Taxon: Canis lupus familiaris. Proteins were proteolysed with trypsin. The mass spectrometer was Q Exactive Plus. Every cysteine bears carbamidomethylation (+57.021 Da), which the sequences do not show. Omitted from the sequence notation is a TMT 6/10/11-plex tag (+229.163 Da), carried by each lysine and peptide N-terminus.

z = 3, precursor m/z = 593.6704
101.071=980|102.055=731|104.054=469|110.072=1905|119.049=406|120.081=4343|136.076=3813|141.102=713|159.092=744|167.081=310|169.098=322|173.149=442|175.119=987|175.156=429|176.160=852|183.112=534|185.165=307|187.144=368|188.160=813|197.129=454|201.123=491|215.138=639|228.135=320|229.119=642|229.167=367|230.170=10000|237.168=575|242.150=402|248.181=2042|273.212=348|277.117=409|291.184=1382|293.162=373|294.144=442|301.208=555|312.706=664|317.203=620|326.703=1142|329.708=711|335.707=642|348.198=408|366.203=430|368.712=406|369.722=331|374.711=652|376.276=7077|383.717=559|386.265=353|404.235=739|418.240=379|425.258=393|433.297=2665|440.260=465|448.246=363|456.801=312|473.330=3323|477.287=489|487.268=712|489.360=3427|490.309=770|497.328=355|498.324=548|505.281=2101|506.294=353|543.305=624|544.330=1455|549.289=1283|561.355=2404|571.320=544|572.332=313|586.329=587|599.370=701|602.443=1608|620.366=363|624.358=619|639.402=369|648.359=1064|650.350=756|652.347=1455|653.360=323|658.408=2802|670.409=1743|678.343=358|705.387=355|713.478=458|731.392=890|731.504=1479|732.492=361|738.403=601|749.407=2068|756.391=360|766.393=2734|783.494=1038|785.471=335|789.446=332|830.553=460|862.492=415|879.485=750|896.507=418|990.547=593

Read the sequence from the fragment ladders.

The precursor appears at m/z 593.6704 with charge 3+; its neutral mass is 1777.989 Da.

y series, read from the C-terminus, beginning at water plus a proton (19.018):
y1 376.276: +357.258 = K(+229.16)
y3 561.355: +185.079 = a gap that may be A + N, or G + Q (this step gives no order)
y4 658.408: +97.053 = P
y5 789.446: +131.038 = M
Whole peptide (MH+) minus the last y ion: 989.55 = an unassigned stretch

b ladder, read from the N-terminal end, beginning with a proton (1.007):
b2 448.246: +447.239 = a gap that may be A + M(+15.99), or M + S, after taking off the terminal +229.16 (this step gives no order)
b3 549.289: +101.043 = T
b4 648.359: +99.070 = V
b5 749.407: +101.048 = T
b6 862.492: +113.085 = L/I
b7 990.547: +128.055 = Q

These steps get as far as {447.239}TVTLQMP{185.079}K, leaving the gaps open. L stands for leucine or isoleucine, which have the same mass.

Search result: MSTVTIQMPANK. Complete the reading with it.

447.239 = (tmt)-MS (calculated 447.235)
185.079 = AN (calculated 185.080)
Its calculated mass is 1777.984 Da, and the precursor gives 1777.989.

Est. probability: 0.98
Marked peaks: 376.276 -> y1, 561.355 -> y3, 658.408 -> y4, 329.708 -> y4 2+, 789.446 -> y5, 448.246 -> b2, 549.289 -> b3, 648.359 -> b4, 749.407 -> b5, 862.492 -> b6, 990.547 -> b7, 544.330 -> y3-NH3, 731.392 -> b5-H2O, 620.366 -> a4, 101.071 -> Q immonium, 104.054 -> M immonium, 230.170 -> whole tag